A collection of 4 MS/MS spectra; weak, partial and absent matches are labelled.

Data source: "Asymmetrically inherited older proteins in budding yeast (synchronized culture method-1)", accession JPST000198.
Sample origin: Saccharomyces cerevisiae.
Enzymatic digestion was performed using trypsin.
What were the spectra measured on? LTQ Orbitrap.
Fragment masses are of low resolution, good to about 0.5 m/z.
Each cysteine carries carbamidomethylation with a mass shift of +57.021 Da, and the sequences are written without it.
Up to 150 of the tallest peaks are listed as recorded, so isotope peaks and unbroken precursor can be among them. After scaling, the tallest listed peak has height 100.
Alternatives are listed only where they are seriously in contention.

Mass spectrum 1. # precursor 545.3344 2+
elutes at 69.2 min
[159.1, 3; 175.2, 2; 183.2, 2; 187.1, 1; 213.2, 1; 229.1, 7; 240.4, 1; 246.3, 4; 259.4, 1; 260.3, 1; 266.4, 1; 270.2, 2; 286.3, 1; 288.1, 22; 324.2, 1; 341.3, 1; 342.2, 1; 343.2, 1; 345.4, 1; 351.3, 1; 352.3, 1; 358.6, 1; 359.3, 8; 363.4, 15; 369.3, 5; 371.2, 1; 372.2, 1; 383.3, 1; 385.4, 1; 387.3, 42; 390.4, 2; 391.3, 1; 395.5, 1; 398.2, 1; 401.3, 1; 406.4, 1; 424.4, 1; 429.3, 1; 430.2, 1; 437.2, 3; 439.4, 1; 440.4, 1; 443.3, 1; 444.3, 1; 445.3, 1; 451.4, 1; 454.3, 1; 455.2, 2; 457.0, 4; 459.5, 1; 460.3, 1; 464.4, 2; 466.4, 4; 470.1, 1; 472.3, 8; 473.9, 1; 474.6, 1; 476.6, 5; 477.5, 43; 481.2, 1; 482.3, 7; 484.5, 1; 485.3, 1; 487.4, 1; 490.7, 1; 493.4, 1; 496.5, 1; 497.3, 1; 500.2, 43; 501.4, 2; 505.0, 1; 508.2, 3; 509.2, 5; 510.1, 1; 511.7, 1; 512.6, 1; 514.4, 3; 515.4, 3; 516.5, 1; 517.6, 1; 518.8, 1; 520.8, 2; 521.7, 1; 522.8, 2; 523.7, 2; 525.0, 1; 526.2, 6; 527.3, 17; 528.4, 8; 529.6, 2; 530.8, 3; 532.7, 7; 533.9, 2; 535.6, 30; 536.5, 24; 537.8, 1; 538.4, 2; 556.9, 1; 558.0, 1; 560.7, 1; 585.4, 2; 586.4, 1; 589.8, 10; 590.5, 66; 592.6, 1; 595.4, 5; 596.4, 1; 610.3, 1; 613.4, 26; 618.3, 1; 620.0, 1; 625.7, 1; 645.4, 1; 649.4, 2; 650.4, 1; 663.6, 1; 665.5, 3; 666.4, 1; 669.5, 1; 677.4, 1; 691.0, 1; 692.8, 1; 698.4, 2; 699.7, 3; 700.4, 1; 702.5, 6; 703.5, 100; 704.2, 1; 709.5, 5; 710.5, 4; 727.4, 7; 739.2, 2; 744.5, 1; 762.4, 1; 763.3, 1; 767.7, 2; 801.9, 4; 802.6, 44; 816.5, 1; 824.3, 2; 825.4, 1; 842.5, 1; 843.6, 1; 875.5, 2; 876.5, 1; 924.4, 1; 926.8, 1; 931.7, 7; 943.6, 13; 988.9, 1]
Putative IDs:
1. TGEVIINPLK(+6) (firm, 99%)
Stretches of unproven order: T1-G2, P8-K10
Fragment assignments: 363.4 y3, 477.5 y4, 590.5 y5, 703.5 y6, 802.6 y7, 931.7 y8, 466.4 y8^2+, 159.1 b2, 288.1 b3, 387.3 b4, 500.2 b5, 613.4 b6, 727.4 b7, 270.2 b3-18, 369.3 b4-18, 482.3 b5-18, 595.4 b6-18, 709.5 b7-18, 359.3 a4, 472.3 a5, 585.4 a6, 501.4 b5 iso1, 596.4 b6-18 iso1

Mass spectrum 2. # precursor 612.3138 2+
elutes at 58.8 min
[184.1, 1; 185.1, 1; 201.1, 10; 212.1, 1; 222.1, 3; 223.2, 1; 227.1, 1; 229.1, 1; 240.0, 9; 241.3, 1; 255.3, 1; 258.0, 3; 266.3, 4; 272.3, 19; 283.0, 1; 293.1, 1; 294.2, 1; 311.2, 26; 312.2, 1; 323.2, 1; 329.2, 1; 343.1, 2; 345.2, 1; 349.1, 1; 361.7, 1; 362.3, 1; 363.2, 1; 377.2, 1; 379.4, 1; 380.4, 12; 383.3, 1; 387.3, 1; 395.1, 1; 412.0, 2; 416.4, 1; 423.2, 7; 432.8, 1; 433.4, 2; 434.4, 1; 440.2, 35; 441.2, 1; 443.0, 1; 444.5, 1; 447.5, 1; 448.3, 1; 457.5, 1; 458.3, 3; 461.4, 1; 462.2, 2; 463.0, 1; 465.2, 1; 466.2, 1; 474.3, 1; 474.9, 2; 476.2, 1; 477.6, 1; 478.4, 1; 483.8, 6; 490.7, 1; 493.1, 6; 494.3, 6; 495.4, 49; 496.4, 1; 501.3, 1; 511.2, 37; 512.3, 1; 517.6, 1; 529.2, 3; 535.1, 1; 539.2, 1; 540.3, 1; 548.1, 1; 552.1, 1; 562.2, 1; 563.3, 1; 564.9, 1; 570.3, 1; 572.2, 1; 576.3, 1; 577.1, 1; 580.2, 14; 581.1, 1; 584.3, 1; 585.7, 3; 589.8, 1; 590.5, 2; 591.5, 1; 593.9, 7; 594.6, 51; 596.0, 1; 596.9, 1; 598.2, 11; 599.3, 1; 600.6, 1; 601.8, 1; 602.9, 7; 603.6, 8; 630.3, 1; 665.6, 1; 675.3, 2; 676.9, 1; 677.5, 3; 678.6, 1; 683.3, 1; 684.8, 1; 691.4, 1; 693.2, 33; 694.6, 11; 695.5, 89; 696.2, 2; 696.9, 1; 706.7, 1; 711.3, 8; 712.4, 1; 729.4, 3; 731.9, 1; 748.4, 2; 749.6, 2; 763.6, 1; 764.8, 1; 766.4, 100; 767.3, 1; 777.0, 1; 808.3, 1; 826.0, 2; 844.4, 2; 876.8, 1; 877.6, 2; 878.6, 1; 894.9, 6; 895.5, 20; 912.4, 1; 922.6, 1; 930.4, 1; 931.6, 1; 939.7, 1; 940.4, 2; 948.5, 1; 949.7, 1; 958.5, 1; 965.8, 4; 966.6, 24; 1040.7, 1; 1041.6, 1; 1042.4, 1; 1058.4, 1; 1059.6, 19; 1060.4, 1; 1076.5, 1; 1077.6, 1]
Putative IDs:
1. EQAEASIDNLK(+6) (firm, 99%)
Stretches of unproven order: E1-Q2, S6-I7, L10-K11
Fragment assignments: 266.3 y2, 380.4 y3, 495.4 y4, 695.5 y6, 766.4 y7, 895.5 y8, 966.6 y9, 483.8 y9^2+, 458.3 b4, 529.2 b5, 729.4 b7, 677.5 y6-18, 748.4 y7-18, 877.6 y8-18, 240.0 b2-18, 311.2 b3-18, 440.2 b4-18, 598.2 b6-18, 940.4 b9-18, 603.6 prec-18^2+, 496.4 y4 iso1, 678.6 y6-18 iso1, 767.3 y7 iso1, 878.6 y8-18 iso1

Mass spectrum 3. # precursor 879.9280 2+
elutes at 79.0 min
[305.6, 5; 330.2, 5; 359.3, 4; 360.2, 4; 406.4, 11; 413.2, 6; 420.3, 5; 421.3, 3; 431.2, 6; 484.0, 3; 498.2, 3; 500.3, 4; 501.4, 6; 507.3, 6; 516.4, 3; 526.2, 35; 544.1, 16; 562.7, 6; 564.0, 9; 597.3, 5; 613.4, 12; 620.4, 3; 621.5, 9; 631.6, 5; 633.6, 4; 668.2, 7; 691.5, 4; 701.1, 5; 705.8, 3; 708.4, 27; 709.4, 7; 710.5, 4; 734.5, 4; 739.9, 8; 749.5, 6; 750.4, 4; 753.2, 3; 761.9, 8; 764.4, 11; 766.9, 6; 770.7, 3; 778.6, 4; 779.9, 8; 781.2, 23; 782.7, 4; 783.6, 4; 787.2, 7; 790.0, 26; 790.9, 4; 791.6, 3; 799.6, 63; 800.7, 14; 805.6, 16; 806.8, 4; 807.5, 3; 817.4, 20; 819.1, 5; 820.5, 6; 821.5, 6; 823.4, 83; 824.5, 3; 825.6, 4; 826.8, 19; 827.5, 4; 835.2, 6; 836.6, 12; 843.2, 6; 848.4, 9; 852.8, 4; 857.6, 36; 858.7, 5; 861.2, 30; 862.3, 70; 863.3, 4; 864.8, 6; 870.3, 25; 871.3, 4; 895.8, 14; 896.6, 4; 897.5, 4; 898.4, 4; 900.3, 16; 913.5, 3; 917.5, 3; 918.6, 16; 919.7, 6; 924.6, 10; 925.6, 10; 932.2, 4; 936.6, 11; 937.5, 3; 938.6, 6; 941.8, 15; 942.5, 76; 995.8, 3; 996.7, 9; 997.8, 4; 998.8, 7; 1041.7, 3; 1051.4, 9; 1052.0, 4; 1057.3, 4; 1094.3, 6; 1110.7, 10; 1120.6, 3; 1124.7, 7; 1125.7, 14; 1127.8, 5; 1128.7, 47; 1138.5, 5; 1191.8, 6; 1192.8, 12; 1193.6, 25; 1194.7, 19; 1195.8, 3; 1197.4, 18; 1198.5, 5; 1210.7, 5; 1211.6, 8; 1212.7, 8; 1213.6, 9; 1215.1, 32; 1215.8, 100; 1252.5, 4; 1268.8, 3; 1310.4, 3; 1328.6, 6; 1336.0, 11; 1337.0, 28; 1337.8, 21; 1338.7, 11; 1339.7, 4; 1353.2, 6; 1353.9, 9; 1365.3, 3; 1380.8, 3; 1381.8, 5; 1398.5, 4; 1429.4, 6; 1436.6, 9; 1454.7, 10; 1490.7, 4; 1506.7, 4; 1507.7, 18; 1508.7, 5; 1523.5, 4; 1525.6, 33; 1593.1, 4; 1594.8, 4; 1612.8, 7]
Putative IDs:
1. AEETISWLDSNTTASK(+6) (good, 90%)
Stretches of unproven order: A1-E3, L8-K16
Fragment assignments: 942.5 y9, 1128.7 y10, 1215.8 y11, 330.2 b3, 431.2 b4, 544.1 b5, 817.4 b7, 406.4 y8-18^2+, 924.6 y9-18, 1110.7 y10-18, 413.2 b4-18, 526.2 b5-18, 613.4 b6-18

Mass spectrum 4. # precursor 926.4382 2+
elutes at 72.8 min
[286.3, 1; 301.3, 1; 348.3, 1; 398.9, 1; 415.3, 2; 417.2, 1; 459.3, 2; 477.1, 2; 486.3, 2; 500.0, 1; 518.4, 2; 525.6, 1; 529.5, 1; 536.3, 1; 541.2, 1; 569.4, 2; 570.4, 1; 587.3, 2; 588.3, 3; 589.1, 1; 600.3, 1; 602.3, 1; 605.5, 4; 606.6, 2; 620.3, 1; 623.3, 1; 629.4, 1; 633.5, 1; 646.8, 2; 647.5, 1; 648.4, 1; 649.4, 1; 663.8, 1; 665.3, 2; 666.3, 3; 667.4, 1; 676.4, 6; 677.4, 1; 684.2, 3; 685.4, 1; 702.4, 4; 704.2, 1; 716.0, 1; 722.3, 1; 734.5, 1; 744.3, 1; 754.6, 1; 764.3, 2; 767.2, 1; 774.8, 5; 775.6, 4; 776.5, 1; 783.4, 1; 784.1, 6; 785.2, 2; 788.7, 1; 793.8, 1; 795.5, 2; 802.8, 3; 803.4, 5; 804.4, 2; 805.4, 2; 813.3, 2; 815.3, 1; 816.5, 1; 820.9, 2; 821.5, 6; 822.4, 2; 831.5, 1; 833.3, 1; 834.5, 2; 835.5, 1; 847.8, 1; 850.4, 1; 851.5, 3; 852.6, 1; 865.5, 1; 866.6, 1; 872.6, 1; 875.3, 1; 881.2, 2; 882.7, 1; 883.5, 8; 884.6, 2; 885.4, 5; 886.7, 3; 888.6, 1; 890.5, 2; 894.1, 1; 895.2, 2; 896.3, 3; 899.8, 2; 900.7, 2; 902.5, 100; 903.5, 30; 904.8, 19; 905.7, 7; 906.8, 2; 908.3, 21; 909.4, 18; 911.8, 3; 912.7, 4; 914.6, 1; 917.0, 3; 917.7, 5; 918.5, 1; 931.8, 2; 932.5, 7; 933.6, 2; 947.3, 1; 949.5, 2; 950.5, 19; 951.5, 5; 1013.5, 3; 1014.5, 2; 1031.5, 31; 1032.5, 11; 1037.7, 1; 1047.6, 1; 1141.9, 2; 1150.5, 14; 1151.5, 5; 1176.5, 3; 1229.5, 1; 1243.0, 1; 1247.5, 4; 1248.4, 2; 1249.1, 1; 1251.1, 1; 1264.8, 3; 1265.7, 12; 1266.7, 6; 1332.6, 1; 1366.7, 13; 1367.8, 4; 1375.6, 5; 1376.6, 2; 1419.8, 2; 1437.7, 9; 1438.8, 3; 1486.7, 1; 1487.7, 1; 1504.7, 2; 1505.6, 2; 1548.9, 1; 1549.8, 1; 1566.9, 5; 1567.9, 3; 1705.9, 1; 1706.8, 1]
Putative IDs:
1. WVEATDLEPEAQESNK(+6) (fair, 75%)
2. anything else (speculative, 25%)
Fragment assignments: 908.3 y8, 1150.5 y10, 1265.7 y11, 1366.7 y12, 1437.7 y13, 1566.9 y14, 784.1 y14^2+, 486.3 b4, 702.4 b6, 665.3 y6-17, 1247.5 y11-18, 569.4 b5-18, 570.4 b5-18 iso1, 1151.5 y10 iso1, 1248.4 y11-18 iso1, 1266.7 y11 iso1, 1367.8 y12 iso1, 1438.8 y13 iso1, 1567.9 y14 iso1